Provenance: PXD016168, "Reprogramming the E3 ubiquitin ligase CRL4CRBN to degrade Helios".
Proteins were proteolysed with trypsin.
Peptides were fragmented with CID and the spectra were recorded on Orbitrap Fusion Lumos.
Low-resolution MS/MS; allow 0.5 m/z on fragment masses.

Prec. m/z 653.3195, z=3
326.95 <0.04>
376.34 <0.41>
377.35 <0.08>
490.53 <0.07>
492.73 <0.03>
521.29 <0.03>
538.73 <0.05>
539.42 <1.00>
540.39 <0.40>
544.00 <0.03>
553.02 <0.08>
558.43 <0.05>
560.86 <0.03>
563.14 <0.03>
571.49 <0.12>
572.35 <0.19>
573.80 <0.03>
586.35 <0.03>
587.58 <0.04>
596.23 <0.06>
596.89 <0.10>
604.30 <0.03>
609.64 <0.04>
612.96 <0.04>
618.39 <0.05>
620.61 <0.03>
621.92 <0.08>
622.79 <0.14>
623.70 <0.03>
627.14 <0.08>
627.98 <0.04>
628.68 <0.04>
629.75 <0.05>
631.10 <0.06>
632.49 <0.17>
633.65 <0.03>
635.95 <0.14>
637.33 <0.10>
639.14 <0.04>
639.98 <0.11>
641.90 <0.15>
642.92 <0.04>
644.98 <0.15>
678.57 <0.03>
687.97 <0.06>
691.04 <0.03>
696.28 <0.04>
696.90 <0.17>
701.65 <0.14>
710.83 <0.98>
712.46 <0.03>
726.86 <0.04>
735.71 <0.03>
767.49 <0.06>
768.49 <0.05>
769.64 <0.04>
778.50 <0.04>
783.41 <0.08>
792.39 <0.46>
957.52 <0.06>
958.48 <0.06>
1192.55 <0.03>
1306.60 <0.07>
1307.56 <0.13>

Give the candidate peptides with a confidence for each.
- DLISHDEM(+15.99)FSDIYK(+229.16): near certain, 99%

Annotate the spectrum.
y1 = 376.34; y2 = 539.42; y3++ = 326.95; y4 = 767.49; y9++ = 696.90; b8 = 957.52; b9++ = 553.02; b10++ = 596.23; b11 = 1306.60; y12-H2O+++ = 571.49; b11-H2O++ = 644.98; b12-H2O++ = 701.65; y1 isotope = 377.35; y2 isotope = 540.39

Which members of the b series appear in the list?
b8, b9, b10 and b11.

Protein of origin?
Translationally-controlled tumor protein (TPT1, P13693), residues 6 to 19.